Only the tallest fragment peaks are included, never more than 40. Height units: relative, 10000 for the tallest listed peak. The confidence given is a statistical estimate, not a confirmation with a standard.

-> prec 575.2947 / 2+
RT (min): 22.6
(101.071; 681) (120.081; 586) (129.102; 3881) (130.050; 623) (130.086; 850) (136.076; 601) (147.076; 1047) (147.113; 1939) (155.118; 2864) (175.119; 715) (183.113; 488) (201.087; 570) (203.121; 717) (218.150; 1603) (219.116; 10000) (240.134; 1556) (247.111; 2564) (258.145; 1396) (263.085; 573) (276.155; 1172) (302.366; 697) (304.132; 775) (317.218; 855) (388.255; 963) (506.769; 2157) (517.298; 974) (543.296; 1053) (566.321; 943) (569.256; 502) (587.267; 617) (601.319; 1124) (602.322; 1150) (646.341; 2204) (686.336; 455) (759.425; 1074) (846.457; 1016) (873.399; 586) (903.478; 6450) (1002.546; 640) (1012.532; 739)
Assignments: 129.102 is y1-18, 130.086 is y1-17, 147.113 is y1, 183.113 is b2-64, 201.087 is EA internal, 218.150 is y2, 219.116 is a2, 240.134 is b3-64, 247.111 is b2, 258.145 is GSI internal, 304.132 is b3, 317.218 is y3, 388.255 is y4, 517.298 is y5, 543.296 is prec-64^2+, 646.341 is y6, 759.425 is y7, 846.457 is y8, 903.478 is y9, 1002.546 is y10
Peptide candidates: {"M(ox)VGSIEEAVAK": "99%"}
Mods: oxidation on M1 | Molecular formula: C48H84N12O18S | Error: +0.1 ppm | Share of listed intensity explained: 69% | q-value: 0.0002 | Neutral mass: 1148.575 Da

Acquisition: organism=Legionella pneumophila. The study asks how transmembrane-domain effectors of Legionella pneumophila are secreted by the type IVb (Dot/Icm) secretion system. Bacterial crude membranes were separated on a sucrose density gradient into 12 fractions, and fractions were analysed by in-gel digestion and LC-MS/MS to profile effector localisation. Some inner membrane samples were urea-extracted before analysis. The digestion used trypsin. Acquisition: HCD on Q Exactive.